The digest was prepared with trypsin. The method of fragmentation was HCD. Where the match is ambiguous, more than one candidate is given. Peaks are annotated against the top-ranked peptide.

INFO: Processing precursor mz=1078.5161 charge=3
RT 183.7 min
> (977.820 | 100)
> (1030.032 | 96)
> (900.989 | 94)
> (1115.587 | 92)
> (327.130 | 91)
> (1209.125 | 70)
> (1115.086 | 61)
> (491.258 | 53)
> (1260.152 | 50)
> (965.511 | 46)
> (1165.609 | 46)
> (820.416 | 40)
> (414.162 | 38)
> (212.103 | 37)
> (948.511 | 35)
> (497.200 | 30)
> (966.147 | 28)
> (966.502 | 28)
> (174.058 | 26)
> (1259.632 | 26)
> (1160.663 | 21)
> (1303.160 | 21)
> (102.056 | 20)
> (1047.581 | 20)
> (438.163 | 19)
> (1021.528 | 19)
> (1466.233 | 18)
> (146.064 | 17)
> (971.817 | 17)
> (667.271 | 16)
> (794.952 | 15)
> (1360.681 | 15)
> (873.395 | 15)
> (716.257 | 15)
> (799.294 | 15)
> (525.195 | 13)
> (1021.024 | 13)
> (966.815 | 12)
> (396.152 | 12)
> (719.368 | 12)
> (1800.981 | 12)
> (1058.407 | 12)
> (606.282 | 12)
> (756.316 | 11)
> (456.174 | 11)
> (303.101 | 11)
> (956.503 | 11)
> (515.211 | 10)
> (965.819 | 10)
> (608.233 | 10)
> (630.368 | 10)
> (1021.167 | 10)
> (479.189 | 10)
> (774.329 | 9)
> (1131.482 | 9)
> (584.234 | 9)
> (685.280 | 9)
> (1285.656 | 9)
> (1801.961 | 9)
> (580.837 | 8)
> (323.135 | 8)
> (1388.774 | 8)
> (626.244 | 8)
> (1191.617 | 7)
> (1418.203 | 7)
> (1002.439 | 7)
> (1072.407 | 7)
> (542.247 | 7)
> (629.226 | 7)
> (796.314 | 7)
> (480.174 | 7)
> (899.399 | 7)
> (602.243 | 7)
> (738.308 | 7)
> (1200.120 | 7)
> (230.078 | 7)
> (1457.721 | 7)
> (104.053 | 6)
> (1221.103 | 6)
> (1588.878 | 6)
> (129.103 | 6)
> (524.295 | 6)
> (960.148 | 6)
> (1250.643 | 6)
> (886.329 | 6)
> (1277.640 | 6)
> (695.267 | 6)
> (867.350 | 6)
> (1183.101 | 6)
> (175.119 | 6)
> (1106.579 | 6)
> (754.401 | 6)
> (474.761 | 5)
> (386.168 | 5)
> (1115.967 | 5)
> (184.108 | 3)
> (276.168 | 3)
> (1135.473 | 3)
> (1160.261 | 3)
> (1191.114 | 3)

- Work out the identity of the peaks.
  175.119 → y(1) +R
276.168 → y(2) +T
491.258 → y(4) +SQ
606.282 → y(5) +D
719.368 → y(6) +L
820.416 → y(7) +T
948.511 → y(8) +K
474.761 → y(8) 2+
1047.581 → y(9) +V
524.295 → y(9) 2+
1160.663 → y(10) +L
580.837 → y(10) 2+
630.368 → y(11) 2+ +V
1388.774 → y(12) +E
1588.878 → y(14) +SL
794.952 → y(14) 2+
1800.981 → y(16) +PD
900.989 → y(16) 2+
965.511 → y(17) 2+ +E
1030.032 → y(18) 2+ +E
1115.086 → y(20) 2+ +AV
1165.609 → y(21) 2+ +T
1209.125 → y(22) 2+ +S
1303.160 → y(24) 2+ +ST
1360.681 → y(25) 2+ +D
1466.233 → y(27) 2+ +PN
977.820 → y(27) 3+
174.058 → b(1) +(ac)-M
303.101 → b(2) +E
629.226 → b(5) +PND
716.257 → b(6) +S
956.503 → y(17)-H2O 2+
1021.024 → y(18)-H2O 2+
1021.528 → y(18)-NH3 2+
1106.579 → y(20)-NH3 2+
1200.120 → y(22)-H2O 2+
1250.643 → y(23)-H2O 2+
1457.721 → y(27)-NH3 2+
799.294 → b(7)-H2O
886.329 → b(8)-H2O
1058.407 → b(10)-H2O
146.064 → a(1)
184.108 → internal-PN-CO
212.103 → internal-PN
230.078 → internal-ND
327.130 → internal-PND
414.162 → internal-PNDS
456.174 → internal-EPND
515.211 → internal-PNDST
542.247 → internal-PDSLE
602.243 → internal-PNDSTS
102.056 → Imm-E
104.053 → Imm-M
1115.587 → y(20) 2+ M+1

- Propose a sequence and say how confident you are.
  (ac)-MEPNDSTSTAVEEPDSLEVLVKTLDSQTR [confident, 99%]